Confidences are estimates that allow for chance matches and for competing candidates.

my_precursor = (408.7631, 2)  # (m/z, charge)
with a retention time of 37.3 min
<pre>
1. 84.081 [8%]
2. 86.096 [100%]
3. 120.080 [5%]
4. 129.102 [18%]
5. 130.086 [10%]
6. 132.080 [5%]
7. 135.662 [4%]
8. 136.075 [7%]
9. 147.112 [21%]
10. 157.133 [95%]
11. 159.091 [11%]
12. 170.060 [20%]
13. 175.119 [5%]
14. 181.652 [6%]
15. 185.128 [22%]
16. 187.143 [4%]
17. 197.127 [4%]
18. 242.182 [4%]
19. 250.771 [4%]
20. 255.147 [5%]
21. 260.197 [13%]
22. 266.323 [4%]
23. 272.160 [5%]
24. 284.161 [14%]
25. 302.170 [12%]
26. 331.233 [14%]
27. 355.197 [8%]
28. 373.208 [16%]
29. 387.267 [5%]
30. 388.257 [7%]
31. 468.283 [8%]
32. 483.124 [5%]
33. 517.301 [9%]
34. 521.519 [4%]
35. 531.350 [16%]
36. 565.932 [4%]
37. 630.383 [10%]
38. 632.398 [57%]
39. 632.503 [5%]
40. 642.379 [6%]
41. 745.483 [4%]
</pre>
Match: ALTSLALK - confident, 99%
Modified residues: none; Error: -0.0 ppm; Backbone bonds with an ion: 7 of 7; Stretches of unproven order: none
Peak assignments: 84.081 = K-NH3 immonium | 86.096 = L/I immonium | 129.102 = y(1)-H2O | 130.086 = y(1)-NH3 | 147.112 = y(1) | 157.133 = a(2) | 185.128 = b(2) | 260.197 = y(2) | 272.160 = int SLA | 284.161 = int LTS-H2O | 302.170 = int LTS | 331.233 = y(3) | 355.197 = b(4)-H2O | 373.208 = b(4) | 468.283 = b(5)-H2O | 531.350 = y(5) | 632.398 = y(6) | 745.483 = y(7)

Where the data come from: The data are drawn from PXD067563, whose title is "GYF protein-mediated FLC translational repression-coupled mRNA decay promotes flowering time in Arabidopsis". The specimen is from Arabidopsis thaliana. Recorded for this sample: material: seedlings; time: 1 week old; genotype: wild type; treatment: GFP-Trap pull-down; extract: GFP-Trap immunoprecipitate, on-bead digest. Proteins were proteolysed with trypsin. Acquisition details: instrument Orbitrap Eclipse, fragmentation HCD.